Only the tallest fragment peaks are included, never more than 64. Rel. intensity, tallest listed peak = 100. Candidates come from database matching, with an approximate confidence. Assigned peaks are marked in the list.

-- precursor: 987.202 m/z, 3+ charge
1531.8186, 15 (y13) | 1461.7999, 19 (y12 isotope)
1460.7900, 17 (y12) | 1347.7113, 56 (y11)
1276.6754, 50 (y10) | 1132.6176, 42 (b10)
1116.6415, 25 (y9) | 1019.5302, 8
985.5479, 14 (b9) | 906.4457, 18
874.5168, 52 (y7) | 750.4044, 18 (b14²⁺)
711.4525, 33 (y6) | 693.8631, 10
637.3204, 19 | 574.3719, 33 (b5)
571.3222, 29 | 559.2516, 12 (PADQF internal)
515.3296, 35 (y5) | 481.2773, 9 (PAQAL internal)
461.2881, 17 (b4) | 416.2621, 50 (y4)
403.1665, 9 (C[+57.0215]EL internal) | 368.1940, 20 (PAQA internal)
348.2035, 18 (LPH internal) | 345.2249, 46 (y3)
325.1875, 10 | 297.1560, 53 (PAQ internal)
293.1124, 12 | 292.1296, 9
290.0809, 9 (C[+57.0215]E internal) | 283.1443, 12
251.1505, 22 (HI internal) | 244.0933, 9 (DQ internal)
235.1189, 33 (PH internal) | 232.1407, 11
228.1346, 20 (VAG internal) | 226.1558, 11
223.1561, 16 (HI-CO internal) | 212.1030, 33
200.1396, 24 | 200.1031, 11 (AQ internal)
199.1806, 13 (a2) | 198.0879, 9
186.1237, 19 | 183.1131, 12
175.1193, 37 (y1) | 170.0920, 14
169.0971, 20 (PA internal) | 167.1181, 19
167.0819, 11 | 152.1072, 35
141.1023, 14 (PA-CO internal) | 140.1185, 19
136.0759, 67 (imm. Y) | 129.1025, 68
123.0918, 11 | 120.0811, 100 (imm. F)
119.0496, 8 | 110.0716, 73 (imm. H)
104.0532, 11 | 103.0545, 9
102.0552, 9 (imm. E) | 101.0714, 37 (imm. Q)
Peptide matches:
1. LLPHIPADQFPAQALAC[+57.0215]ELYK[+68.0262]VAGIR, near certain
Mods: carbamidomethylation on C17 and crotonylation on K21
Molecular formula: C137H215N35O36S
Monoisotopic mass: 2958.5790 Da
Bond coverage: 15 of 25
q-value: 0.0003

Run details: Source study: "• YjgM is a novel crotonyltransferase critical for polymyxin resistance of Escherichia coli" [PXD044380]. The analysed material came from Escherichia coli. Conditions of this sample: material: whole-cell protein; genotype: wild type; extract: crotonyl-lysine peptide enrichment. Digestion: trypsin. Setup: Q Exactive, HCD.